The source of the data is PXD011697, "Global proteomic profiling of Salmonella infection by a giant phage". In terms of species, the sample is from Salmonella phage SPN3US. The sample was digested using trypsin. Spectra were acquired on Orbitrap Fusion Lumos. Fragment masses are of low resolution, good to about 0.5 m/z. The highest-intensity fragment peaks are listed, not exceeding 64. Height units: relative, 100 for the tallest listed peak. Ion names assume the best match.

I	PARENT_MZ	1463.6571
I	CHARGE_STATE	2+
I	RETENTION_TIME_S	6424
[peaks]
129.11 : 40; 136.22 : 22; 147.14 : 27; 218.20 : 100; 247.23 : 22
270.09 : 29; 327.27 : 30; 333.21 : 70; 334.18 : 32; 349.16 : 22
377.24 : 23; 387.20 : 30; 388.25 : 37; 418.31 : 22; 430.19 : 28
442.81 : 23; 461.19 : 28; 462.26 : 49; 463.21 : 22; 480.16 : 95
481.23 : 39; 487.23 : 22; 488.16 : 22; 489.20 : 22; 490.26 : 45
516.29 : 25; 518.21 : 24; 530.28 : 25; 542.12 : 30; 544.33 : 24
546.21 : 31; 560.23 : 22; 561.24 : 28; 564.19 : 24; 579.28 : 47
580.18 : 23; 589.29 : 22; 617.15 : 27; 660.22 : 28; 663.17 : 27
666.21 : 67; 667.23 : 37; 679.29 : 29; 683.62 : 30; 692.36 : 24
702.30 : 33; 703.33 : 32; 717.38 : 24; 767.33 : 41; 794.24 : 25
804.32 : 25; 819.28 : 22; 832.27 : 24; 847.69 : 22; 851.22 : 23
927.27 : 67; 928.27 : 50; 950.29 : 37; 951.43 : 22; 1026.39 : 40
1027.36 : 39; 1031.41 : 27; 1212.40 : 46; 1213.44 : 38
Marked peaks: y1 +K at 147.14; y2 +A at 218.20; y3 +D at 333.21; y4 +F at 480.16; y5 +V at 579.28; y6 +S at 666.21; y7 +T at 767.33; y8 +C(cam) at 927.27; y9 +V at 1026.39; y11 +GE at 1212.40; y1-18 at 129.11; y5-18 at 561.24; b8-18 at 819.28; imm Y at 136.22; y4 13C at 481.23; y5 13C at 580.18; y6 13C at 667.23; y8 13C at 928.27; y11 13C at 1213.44
Top hit: GTLGYTEDDVVSTDFNGEVC(cam)TSVFDAK (0.90)
Elemental formula: C125H188N30O49S
Calculated mass: 2925.2862 Da
Precursor error: +4.6 ppm
Bond coverage: 10 of 26
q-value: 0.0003
Observed mass: 2925.300 Da
Order not fixed by the main ion series: G1-N16, G17-E18